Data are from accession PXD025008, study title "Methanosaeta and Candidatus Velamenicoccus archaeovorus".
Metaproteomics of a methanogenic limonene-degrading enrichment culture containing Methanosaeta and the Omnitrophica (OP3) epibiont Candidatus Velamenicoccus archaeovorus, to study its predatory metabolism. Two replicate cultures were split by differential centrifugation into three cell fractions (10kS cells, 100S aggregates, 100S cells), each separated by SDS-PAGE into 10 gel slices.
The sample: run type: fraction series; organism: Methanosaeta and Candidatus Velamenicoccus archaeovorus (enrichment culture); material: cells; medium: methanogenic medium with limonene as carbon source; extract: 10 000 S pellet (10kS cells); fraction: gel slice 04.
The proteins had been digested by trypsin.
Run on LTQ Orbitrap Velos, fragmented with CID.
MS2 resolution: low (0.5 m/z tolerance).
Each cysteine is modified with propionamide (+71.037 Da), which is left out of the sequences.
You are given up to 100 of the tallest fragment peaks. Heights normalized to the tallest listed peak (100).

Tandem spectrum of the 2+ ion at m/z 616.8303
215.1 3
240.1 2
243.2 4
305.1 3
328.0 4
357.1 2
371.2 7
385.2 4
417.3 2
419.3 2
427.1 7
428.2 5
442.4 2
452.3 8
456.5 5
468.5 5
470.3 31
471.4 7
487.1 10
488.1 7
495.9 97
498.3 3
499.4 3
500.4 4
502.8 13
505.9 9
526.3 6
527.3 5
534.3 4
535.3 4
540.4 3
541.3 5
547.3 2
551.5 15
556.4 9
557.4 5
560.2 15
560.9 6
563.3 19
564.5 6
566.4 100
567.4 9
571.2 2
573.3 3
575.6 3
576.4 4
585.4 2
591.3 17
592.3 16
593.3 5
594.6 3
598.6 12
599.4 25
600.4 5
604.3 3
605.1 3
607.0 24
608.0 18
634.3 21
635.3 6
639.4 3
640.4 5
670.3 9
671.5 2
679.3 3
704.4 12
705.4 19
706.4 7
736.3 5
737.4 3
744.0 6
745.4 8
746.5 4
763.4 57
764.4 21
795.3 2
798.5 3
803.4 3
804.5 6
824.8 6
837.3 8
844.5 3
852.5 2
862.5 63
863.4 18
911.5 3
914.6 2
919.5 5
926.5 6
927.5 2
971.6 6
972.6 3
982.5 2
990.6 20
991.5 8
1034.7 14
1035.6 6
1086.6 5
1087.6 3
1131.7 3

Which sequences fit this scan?
IEKVEAPFGDK, 99%

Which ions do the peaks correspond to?
215.1  a2
243.2  b2
371.2  b3
442.4  a4
452.3  b4-H2O
470.3  b4
471.4  b4 isotope
495.9  y9²⁺
551.5  y10-H2O²⁺
560.2  y10²⁺
563.3  y5
599.4  b5
600.4  b5 isotope
634.3  y6
635.3  y6 isotope
670.3  b6
671.5  b6 isotope
745.4  y7-H2O
746.5  y7-H2O isotope
763.4  y7
764.4  y7 isotope
844.5  y8-H2O
862.5  y8
863.4  y8 isotope
914.6  b8
971.6  b9
990.6  y9
991.5  y9 isotope
1086.6  b10
1087.6  b10 isotope

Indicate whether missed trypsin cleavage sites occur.
1, located after K3.

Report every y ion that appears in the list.
y5, y6, y7, y8, y9 and y10.

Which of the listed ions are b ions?
b2, b3, b4, b5, b6, b8, b9 and b10.